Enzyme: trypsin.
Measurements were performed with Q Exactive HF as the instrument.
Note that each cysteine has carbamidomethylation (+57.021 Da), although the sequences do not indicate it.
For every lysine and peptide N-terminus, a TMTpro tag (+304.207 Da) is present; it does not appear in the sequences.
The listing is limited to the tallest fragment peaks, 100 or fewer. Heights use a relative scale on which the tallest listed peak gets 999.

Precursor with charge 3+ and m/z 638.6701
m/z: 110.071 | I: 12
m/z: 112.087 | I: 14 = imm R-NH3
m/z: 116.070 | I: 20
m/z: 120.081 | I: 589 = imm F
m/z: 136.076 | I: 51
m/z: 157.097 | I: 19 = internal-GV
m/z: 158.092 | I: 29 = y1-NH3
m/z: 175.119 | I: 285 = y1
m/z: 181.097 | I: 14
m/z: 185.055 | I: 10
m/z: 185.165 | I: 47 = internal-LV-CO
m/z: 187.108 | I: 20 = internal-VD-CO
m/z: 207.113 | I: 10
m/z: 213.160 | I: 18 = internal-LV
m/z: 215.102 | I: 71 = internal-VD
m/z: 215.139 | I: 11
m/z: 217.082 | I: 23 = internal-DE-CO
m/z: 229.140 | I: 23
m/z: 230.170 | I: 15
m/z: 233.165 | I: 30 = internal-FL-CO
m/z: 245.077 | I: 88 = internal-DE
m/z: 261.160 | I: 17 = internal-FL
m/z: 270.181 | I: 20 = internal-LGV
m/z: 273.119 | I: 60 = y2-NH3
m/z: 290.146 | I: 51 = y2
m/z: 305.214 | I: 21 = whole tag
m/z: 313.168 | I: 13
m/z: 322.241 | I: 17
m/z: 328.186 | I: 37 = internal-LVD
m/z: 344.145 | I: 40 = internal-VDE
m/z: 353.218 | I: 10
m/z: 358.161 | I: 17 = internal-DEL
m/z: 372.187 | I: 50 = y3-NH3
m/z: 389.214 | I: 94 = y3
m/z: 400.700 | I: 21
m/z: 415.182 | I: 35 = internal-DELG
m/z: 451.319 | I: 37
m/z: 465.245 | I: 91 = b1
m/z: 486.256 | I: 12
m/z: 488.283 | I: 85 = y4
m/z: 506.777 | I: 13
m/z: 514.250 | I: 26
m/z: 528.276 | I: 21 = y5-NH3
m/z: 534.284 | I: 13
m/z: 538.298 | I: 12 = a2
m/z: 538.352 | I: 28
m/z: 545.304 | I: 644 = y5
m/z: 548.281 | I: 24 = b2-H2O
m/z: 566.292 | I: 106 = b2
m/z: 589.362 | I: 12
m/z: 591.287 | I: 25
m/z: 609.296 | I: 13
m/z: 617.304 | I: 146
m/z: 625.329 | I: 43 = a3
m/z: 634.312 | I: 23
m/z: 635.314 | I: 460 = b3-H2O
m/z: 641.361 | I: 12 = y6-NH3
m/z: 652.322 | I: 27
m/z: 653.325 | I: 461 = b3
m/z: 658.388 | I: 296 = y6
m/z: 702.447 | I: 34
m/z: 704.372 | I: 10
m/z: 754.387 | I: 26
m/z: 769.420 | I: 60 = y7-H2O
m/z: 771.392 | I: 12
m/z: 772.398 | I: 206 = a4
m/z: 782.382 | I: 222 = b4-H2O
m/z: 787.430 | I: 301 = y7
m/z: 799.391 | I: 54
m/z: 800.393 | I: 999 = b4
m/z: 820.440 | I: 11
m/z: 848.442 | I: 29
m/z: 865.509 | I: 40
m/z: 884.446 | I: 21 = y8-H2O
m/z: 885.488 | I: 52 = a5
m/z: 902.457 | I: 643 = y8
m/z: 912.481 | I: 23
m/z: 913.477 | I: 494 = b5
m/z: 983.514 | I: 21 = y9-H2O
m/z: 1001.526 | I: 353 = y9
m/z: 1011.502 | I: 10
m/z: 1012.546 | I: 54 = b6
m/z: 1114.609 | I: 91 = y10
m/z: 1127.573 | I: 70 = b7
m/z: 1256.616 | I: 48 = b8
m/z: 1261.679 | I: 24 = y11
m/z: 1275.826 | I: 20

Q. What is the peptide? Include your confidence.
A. {"CTSFLVDELGVVDR": "almost certain"}